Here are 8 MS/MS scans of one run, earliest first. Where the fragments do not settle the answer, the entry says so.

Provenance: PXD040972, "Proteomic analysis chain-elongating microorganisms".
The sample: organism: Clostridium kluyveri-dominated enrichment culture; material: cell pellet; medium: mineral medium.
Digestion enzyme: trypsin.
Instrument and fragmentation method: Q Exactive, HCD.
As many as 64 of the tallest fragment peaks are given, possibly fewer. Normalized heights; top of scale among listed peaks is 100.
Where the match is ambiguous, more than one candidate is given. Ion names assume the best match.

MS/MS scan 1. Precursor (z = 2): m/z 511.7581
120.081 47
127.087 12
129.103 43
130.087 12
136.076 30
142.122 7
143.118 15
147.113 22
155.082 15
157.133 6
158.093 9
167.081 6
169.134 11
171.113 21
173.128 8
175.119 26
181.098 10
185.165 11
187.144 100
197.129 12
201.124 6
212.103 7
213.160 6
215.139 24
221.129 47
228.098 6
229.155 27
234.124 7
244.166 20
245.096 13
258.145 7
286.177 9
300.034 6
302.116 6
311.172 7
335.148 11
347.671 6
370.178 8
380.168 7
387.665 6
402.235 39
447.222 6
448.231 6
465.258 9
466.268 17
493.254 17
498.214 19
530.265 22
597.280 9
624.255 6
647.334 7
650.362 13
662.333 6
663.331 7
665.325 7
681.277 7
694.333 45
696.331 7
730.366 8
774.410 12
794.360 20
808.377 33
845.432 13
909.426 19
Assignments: 229.155 -> y(2) +PL, 286.177 -> y(3) +G, 530.265 -> y(5) +PM[+15.9949], 909.426 -> y(9), 171.113 -> b(2) +LG, 493.254 -> b(5) +ANH, 794.360 -> b(8) +PM[+15.9949]G, 466.268 -> y(5)-CH4SO, 845.432 -> y(9)-CH4SO, 730.366 -> b(8)-CH4SO, 143.118 -> a(2), 465.258 -> a(5)
Top candidate: LGANHPM[+15.9949]GPL, 70%

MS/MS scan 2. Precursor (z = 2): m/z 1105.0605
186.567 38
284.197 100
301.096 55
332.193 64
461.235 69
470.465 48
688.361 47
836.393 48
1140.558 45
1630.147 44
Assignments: 332.193 -> y(3) +NAK, 461.235 -> y(4) +E, 688.361 -> y(6) +QV, 284.197 -> b(3) +LGI
Top candidate: LGIVYNTSETNSQIQVENAK via the M+1 peak, 55%

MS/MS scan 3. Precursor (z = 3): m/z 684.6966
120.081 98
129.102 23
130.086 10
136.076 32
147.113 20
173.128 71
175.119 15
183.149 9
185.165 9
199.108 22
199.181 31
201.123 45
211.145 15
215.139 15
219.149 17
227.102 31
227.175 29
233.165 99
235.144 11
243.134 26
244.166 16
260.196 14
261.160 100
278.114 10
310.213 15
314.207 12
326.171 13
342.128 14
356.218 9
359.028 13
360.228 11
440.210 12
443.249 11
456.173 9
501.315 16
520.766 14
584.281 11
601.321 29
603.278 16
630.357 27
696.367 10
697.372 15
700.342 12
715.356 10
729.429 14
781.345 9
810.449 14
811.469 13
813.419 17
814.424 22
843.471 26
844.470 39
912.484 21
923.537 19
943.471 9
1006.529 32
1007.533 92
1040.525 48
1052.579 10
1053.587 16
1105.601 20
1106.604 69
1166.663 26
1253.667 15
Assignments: 147.113 -> y(1) +K, 260.196 -> y(2) +I, 601.321 -> y(5) +PED, 715.356 -> y(6) +N, 814.424 -> y(7) +V, 943.471 -> y(8) +E, 1040.525 -> y(9) +P, 520.766 -> y(9)++, 603.278 -> b(5), 700.342 -> b(6) +P, 813.419 -> b(7) +L, 912.484 -> b(8) +V, 129.102 -> y(1)-H2O, 130.086 -> y(1)-NH3
Top candidate: MDKDIPLVVPEVNPEDIK via the M+1 peak, 99%
Formula: C91H151N21O30S | Bonds covered: 11 of 17

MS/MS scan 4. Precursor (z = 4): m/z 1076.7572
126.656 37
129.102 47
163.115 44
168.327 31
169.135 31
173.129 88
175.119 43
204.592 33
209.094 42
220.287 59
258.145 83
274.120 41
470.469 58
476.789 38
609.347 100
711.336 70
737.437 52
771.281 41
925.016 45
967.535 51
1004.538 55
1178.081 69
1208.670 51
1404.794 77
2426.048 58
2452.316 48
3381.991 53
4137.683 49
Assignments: 175.119 -> y(1) +R, 609.347 -> y(5), 737.437 -> y(6) +K, 967.535 -> y(8) +TE, 1208.670 -> y(11) +GAL, 1404.794 -> y(13) +PV, 1004.538 -> y(18)++, 258.145 -> b(3) +TVG, 711.336 -> b(7)-NH3, 173.129 -> a(2), 274.120 -> internal C[+57.0215]L
Top candidate: TVGIENNPC[+57.0215]FDNSNC[+57.0215]LLC[+57.0215]GQC[+57.0215]VIAC[+57.0215]PVGALTEKPHISR via the M+3 peak, 35%; TVGIEN[+0.9840]NPC[+57.0215]FDNSNC[+57.0215]LLC[+57.0215]GQC[+57.0215]VIAC[+57.0215]PVGALTEKPHISR via the M+2 peak, 5%; TVGIENN[+0.9840]PC[+57.0215]FDNSNC[+57.0215]LLC[+57.0215]GQC[+57.0215]VIAC[+57.0215]PVGALTEKPHISR via the M+2 peak, 5%; TVGIENNPC[+57.0215]FDNSN[+0.9840]C[+57.0215]LLC[+57.0215]GQC[+57.0215]VIAC[+57.0215]PVGALTEKPHISR via the M+2 peak, 5%
Deamidation and a 13C precursor both add about 1 Da.

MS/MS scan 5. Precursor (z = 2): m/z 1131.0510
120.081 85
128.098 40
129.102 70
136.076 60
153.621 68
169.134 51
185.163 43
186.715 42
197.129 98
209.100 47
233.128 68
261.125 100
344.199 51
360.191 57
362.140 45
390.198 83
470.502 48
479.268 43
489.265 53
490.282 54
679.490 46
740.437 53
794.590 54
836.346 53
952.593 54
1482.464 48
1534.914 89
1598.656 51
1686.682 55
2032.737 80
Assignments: 390.198 -> y(3) +NEK, 489.265 -> y(4) +V, 261.125 -> b(2) +YP, 360.191 -> b(3) +V, 129.102 -> y(1)-H2O, 233.128 -> a(2), 344.199 -> internal PVF, 120.081 -> imm F, 136.076 -> imm Y
Top candidate: YPVFTQGTNVNFC[+57.0215]EIVNEK via the M+2 peak, 55%

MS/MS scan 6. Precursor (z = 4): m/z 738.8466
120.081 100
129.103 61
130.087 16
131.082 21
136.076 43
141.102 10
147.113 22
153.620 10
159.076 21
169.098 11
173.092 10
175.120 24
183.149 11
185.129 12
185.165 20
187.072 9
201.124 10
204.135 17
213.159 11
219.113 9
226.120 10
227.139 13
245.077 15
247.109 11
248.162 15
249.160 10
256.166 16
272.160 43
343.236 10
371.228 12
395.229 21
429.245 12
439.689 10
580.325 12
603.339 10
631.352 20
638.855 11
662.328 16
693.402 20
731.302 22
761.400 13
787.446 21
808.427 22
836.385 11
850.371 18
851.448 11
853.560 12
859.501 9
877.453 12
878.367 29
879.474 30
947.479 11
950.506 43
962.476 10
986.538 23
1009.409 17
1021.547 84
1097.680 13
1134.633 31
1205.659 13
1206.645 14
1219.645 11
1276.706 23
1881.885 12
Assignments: 147.113 -> y(1) +K, 248.162 -> y(2) +T, 395.229 -> y(3) +F, 851.448 -> y(7), 1021.547 -> y(9) +GL, 731.302 -> b(6), 878.367 -> b(7) +F, 439.689 -> b(7)++, 1009.409 -> b(8) +M, 129.103 -> y(1)-H2O, 130.087 -> y(1)-NH3, 850.371 -> a(7), 120.081 -> imm F, 136.076 -> imm Y
Top candidate: DTERDNFMTAEEAKEYGLIDEVFTK via the M+1 peak, 90%
Formula: C128H195N31O47S | Bonds covered: 8 of 24

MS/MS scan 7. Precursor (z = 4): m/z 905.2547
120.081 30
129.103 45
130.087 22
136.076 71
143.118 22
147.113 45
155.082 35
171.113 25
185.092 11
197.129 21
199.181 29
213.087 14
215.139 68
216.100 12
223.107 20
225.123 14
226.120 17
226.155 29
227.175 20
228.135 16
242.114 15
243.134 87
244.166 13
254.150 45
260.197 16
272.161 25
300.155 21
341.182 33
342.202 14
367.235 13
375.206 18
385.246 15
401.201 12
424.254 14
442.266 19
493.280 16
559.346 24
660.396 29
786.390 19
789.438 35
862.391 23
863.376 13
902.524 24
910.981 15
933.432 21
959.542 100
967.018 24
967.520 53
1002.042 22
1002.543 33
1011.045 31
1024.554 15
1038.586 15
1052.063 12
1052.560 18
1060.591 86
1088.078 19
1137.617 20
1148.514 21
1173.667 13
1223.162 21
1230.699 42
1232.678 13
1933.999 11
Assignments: 147.113 -> y(1) +K, 260.197 -> y(2) +I, 559.346 -> y(5) +GEI, 660.396 -> y(6) +T, 789.438 -> y(7) +E, 902.524 -> y(8) +I, 959.542 -> y(9) +G, 1060.591 -> y(10) +T, 1173.667 -> y(11) +I, 1230.699 -> y(12) +G, 243.134 -> b(2) +EL, 342.202 -> b(3) +V, 910.981 -> b(16)++, 967.520 -> b(17)++ +I, 1011.045 -> b(18)++ +S, 1088.078 -> b(20)++ +PG, 1137.617 -> b(21)++ +V, 129.103 -> y(1)-H2O, 130.087 -> y(1)-NH3, 225.123 -> b(2)-H2O, 1002.042 -> b(18)-H2O++, 1002.543 -> b(18)-NH3++, 215.139 -> a(2), 143.118 -> internal GI-CO, 155.082 -> internal PG, 171.113 -> internal GI, 185.092 -> internal SP, 197.129 -> internal VP, 199.181 -> internal II-CO, 213.087 -> internal PD, 227.175 -> internal II, 242.114 -> internal SPG, 254.150 -> internal PGV, 272.161 -> internal GIT, 300.155 -> internal EGI, 341.182 -> internal PDK, 367.235 -> internal PGVL, 385.246 -> internal LGIT, 401.201 -> internal TGIE, 424.254 -> internal PGVLG
Top candidate: ELVPDKIDEGIRPVC[+57.0215]VISPGVLGITGIETGEIIK via the M+1 peak, 99%
Formula: C161H274N40O51S | Bonds covered: 17 of 33

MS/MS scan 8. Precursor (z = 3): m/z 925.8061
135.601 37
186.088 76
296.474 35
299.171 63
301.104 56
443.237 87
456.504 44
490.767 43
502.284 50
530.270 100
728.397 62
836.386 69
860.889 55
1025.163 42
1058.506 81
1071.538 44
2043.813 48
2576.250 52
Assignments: 443.237 -> y(4), 530.270 -> y(5) +S, 728.397 -> y(7) +VV, 1058.506 -> y(10) +NSE, 186.088 -> b(2) +NA, 299.171 -> b(3) +I
Top candidate: NAIEAGVNVSLETGM[+15.9949]LVNSEVVSGPNR via the M+3 peak, 60%